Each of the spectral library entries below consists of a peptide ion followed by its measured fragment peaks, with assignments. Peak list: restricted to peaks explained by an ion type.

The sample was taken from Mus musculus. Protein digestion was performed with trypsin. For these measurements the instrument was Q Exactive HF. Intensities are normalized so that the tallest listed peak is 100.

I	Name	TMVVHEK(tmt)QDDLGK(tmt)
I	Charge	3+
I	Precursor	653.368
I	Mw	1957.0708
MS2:
205.1007=48 = a2;
230.1703=100 = tag ion;
233.0956=57 = b2;
332.1639=13 = b3;
366.1772=4 = internal VHE;
376.2758=31 = y1;
433.2974=18 = y2;
546.3815=19 = y3;
631.3816=7 = y7^2;
661.4085=11 = y4;
686.8956=3 = y8-H2O^2;
695.9016=7 = y8^2;
716.3776=5 = internal K(tmt)QDD;
730.3947=4 = internal EK(tmt)QD;
764.4277=6 = y9^2;
776.4354=5 = y5;
904.4959=3 = y6
How sure: fairly confident

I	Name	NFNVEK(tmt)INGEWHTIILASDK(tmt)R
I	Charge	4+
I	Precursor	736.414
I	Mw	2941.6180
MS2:
120.0811=36 = imm. F;
159.0918=17 = imm. W;
175.1191=13 = y1;
230.1702=100 = tag ion;
234.1238=33 = a2;
245.0920=9 = b2-NH3;
262.1186=23 = b2;
266.6920=33 = y2^2;
359.1344=5 = b3-NH3;
376.1614=8 = b3;
507.3153=23 = y7-H2O^2;
515.3517=5 = y2-NH3;
532.3771=29 = y2;
572.8666=6 = y8^2;
586.3773=5 = internal VEK(tmt);
623.3900=13 = y9^2;
691.9197=8 = y10^2;
700.4191=7 = internal NVEK(tmt);
717.4106=4 = y4-NH3;
805.4728=7 = y5;
918.5566=9 = y6;
1031.6423=11 = y7;
1144.7245=8 = y8;
1245.7729=10 = y9
How sure: confident

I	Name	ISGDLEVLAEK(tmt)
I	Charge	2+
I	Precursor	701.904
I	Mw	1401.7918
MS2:
145.0609=8 = internal SG;
173.1285=12 = a2;
183.1129=8 = b2-H2O;
185.1650=8 = internal VL-CO;
201.1234=30 = b2;
213.1598=5 = internal VL;
215.1391=9 = internal LE-CO;
229.1184=13 = internal DL;
230.1702=100 = tag ion;
240.1342=8 = b3-H2O;
243.1339=29 = internal LE;
258.1447=4 = b3;
260.0876=60 = internal SGD;
286.1396=10 = internal GDL;
342.2021=7 = internal LEV;
345.1767=12 = a4;
355.1613=9 = b4-H2O;
358.1609=5 = internal DLE;
373.1716=26 = b4;
376.2755=84 = y1;
415.1821=4 = internal GDLE;
487.3077=9 = y2-H2O;
505.3182=50 = y2;
576.3554=78 = y3;
689.4393=65 = y4;
788.5078=29 = y5;
899.5412=5 = y6-H2O;
917.5501=13 = y6
How sure: confident

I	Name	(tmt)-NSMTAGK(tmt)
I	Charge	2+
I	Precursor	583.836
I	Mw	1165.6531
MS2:
230.1709=100 = tag ion;
316.2191=11 = a1;
344.2141=23 = b1;
376.2768=25 = y1;
403.2514=16 = a2;
431.2465=34 = b2;
575.3228=6 = prec-NH3^2;
736.4251=7 = y5;
763.4014=2 = a6;
791.3959=3 = b6;
823.4566=11 = y6
How sure: fairly confident

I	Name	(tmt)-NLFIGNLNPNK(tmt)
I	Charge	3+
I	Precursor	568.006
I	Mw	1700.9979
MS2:
120.0811=24 = imm. F;
212.1033=4 = internal NP;
230.1703=100 = tag ion;
294.1899=5 = y3^2;
344.2130=22 = b1;
376.2758=84 = y1;
429.3021=24 = a2;
457.2970=66 = b2;
490.3187=41 = y2;
576.3710=8 = a3;
587.3721=51 = y3;
604.3658=93 = b3;
700.4213=4 = b4-NH3;
717.4496=19 = b4;
774.4708=31 = b5;
888.5137=36 = b6
How sure: confident